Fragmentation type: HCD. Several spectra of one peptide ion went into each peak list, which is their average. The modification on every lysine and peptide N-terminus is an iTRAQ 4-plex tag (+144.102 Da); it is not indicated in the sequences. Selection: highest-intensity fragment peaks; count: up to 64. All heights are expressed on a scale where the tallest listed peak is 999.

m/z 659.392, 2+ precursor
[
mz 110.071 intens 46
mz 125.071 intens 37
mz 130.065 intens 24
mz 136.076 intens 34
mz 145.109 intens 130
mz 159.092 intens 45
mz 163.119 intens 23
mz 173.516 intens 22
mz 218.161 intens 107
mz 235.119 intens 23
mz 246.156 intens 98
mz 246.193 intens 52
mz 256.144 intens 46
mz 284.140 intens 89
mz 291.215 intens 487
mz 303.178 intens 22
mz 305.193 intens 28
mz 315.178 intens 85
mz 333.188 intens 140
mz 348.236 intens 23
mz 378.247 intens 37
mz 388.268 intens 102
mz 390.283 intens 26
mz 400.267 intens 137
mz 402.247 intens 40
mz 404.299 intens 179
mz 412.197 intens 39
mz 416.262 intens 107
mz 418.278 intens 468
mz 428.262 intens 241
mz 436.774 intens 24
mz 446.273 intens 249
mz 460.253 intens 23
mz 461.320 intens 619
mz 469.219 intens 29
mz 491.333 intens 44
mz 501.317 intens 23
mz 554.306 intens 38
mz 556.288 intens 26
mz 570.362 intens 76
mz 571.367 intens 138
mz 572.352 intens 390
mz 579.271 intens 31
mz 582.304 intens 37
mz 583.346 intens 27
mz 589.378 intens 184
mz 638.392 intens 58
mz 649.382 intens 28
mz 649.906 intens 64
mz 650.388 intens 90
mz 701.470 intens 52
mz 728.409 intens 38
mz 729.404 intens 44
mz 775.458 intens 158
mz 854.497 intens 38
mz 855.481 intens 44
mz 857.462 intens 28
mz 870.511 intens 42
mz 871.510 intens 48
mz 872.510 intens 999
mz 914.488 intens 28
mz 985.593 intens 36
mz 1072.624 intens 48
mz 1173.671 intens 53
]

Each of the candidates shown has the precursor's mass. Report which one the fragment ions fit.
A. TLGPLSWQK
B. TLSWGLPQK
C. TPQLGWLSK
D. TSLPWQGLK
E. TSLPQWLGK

Answer: D

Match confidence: 0.99
What each peak is: y6 = 872.510, y3 = 461.320, y1 = 291.215, a3 = 418.278, y4-NH3 = 572.352, b3 = 446.273, b3-H2O = 428.262, y4 = 589.378, y2 = 404.299, y5 = 775.458, b2 = 333.188, y4-H2O = 571.367, tag ion = 145.109, a1 = 218.161, b1 = 246.156, parent-H2O^2 = 650.388, int(PW) = 284.140, b2-H2O = 315.178, y8 = 1072.624, int(PW-CO) = 256.144, imm(W) = 159.092, y6-NH3 = 855.481, b5 = 729.404, int(PWQ) = 412.197, int(PWQGL) = 582.304, y7 = 985.593, int(PWQG) = 469.219, b7 = 914.488, a2 = 305.193, b6 = 857.462